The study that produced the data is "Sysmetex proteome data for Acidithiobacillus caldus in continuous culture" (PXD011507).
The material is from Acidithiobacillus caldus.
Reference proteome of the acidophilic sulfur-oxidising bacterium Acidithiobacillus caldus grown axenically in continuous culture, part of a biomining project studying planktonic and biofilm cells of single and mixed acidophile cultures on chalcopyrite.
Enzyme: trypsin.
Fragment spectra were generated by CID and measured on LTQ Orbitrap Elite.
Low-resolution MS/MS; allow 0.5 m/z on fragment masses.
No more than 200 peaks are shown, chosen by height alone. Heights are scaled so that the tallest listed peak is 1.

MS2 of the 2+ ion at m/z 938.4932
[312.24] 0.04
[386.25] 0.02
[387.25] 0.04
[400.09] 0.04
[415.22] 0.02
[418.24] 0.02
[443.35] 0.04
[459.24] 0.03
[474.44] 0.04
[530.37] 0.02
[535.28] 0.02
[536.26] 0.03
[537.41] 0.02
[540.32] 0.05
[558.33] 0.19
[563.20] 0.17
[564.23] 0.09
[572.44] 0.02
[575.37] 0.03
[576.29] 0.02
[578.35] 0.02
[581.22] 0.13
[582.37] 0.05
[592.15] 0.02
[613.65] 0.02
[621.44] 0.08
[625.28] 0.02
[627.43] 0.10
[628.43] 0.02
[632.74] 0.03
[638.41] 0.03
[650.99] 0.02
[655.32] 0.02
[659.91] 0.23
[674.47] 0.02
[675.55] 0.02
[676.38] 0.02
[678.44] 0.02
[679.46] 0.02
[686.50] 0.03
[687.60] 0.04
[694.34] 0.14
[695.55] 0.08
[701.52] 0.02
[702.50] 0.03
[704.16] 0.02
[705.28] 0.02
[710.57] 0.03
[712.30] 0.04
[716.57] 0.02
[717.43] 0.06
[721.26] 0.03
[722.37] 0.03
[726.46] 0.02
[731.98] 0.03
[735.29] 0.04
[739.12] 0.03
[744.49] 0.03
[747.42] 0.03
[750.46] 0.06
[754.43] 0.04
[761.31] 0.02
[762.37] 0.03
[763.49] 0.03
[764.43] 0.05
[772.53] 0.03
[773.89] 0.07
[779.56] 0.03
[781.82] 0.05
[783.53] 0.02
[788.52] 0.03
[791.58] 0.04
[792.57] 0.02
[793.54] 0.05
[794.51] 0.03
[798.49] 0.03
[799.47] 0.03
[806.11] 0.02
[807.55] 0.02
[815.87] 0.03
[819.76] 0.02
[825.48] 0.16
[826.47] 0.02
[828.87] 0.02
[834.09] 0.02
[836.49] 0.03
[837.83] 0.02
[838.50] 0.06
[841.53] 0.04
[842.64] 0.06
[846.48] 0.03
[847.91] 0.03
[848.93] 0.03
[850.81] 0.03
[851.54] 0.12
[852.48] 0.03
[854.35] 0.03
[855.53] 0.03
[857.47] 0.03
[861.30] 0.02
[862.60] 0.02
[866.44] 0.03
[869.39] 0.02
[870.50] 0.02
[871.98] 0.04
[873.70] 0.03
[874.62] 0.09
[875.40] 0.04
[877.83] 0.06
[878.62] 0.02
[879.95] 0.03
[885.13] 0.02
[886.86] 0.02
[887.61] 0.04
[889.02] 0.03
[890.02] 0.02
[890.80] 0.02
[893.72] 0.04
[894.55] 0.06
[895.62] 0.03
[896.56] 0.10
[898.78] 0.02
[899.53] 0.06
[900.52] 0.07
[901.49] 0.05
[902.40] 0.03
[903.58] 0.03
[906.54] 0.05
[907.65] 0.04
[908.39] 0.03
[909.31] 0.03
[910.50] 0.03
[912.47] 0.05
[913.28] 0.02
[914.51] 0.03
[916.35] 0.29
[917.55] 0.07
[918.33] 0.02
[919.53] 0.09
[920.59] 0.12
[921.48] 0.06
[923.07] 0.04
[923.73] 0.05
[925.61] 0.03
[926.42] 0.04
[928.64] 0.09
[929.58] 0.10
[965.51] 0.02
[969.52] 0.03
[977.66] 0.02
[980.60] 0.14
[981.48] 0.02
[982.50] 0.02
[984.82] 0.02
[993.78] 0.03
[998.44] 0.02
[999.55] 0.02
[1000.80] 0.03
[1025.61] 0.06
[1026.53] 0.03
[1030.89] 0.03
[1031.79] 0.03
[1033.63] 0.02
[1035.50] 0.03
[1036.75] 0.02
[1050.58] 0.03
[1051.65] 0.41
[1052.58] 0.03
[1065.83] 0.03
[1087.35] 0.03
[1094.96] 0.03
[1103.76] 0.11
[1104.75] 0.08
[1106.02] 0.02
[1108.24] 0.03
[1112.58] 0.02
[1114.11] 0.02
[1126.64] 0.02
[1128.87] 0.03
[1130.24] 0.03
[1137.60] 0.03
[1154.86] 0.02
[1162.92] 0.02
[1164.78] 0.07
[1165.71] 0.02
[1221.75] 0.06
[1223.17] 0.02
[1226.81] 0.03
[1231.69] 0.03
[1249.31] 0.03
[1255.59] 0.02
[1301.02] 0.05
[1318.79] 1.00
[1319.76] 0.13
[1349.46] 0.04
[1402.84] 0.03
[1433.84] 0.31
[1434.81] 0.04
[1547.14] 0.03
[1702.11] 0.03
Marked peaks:
387.25: y3 +LVR
474.44: y4 +S
621.44: y5 +F
750.46: y6 +E
851.54: y7 +T
980.60: y8 +E
1051.65: y9 +A
1164.78: y10 +L
1221.75: y11 +G
1318.79: y12 +P
659.91: y12++
1433.84: y13 +D
443.35: b4
558.33: b5 +D
655.32: b6 +P
825.48: b8 +GL
896.56: b9 +A
1025.61: b10 +E
1126.64: b11 +T
1255.59: b12 +E
1402.84: b13 +F
1033.63: y9-H2O
312.24: b3-H2O
540.32: b5-H2O
694.34: b7-H2O
530.37: a5
627.43: a6
929.58: parent-H2O++
826.47: b8 isotope
852.48: y7 isotope
981.48: y8 isotope
1026.53: b10 isotope
1052.58: y9 isotope
1165.71: y10 isotope
1319.76: y12 isotope
1434.81: y13 isotope
Top candidate: VTEIDPGLAETEFSLVR
Chance of being right: 0.99
PTMs: none
Calculated monoisotopic mass: 1874.9626 Da
Matched intensity: 40%
Backbone bonds with an ion: 11 of 16
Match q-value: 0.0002
Protein match: SDR family oxidoreductase (BAE27_10410, A0A1E7Z072)
Species: Acidithiobacillus caldus
Neutral mass: 1874.972 Da